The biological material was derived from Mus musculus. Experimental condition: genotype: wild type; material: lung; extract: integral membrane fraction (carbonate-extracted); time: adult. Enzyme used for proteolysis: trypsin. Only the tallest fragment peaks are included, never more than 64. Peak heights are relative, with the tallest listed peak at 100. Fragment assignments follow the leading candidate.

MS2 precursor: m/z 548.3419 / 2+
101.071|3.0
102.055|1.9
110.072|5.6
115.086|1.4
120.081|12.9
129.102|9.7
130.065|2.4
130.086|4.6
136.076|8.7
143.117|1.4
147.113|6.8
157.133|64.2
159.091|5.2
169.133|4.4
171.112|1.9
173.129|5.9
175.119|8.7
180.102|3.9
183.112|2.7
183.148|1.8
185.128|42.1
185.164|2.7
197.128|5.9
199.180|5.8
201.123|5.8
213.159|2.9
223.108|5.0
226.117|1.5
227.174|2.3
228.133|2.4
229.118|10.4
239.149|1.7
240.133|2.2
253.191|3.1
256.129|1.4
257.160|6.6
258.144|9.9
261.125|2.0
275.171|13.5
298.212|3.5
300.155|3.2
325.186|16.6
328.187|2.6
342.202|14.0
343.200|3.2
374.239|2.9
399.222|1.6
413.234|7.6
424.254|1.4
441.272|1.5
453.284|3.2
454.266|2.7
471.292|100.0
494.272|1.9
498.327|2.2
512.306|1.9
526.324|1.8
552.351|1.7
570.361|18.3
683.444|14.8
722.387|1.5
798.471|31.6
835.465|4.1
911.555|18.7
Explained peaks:
immonium Q 101.071
y1-H2O+ 129.102
y1-NH3+ 130.086
y1+ 147.113
a2+ 157.133
int. VP-CO 169.133
b2+ 185.128
int. LV-CO 185.164
int. VP 197.128
int. LL-CO 199.180
int. LN(deam)-CO 201.123
int. LV 213.159
int. LL 227.174
int. VQ 228.133
int. LN(deam) 229.118
y2-H2O+ 257.160
y2-NH3+ 258.144
y2+ 275.171
b3+ 298.212
int. PVQ 325.186
int. N(deam)LV 328.187
int. LLN(deam) 342.202
y3+ 374.239
int. VPVQ 424.254
int. LN(deam)LV 441.272
y4-H2O+ 453.284
y4-NH3+ 454.266
y4+ 471.292
a5+ 498.327
b5+ 526.324
y5+ 570.361
y6+ 683.444
y7+ 798.471
y8+ 911.555
Call: ALLN(deam)LVPVQK, 99%
Calculated monoisotopic mass: 1094.6699 Da | Mass error: -0.6 ppm | Protein match: Band 3 anion transport protein (Slc4a1, P04919) | Taxon: Mus musculus | Observed mass: 1094.669 Da | Stretches of unproven order: A1-L2